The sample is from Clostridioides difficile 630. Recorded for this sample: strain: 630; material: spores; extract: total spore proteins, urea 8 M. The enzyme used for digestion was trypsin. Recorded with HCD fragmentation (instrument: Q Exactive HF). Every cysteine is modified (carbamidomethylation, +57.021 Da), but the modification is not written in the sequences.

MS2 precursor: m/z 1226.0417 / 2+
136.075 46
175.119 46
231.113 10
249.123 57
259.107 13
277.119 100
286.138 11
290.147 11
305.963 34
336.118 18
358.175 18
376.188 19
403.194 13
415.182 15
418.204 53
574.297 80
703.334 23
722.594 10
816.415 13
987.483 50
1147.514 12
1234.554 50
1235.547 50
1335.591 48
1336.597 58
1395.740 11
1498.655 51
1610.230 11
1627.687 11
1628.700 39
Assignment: EFVYDGLEYTSCGNLEGVQDR - 99%
Elemental formula: C105H155N27O39S
Monoisotopic mass: 2450.0696 Da
Precursor mass error: -0.3 ppm
Explained intensity: 87%
Protein: Aminotransferase (aspB, Q18BK6)
Protein positions: 206-226
Measured neutral mass: 2450.069 Da
Order not fixed by the main ion series: E1-F2, Y4-L7, G13-N14, G17-V18
Fragment annotation:
277.119 b(2)
574.297 y(5)
1336.597 y(12)+i
249.123 a(2)
418.204 y(3)
1498.655 y(13)
987.483 y(9)
1234.554 y(11)
1235.547 y(11)+i
1335.591 y(12)
136.075 immonium Y
175.119 y(1)
703.334 y(6)
376.188 b(3)
336.118 internal-YDG
358.175 b(3)-H2O
415.182 internal-DGLE
259.107 b(2)-H2O
816.415 y(7)
1147.514 y(10)
1627.687 y(14)
286.138 internal-DGL
290.147 y(2)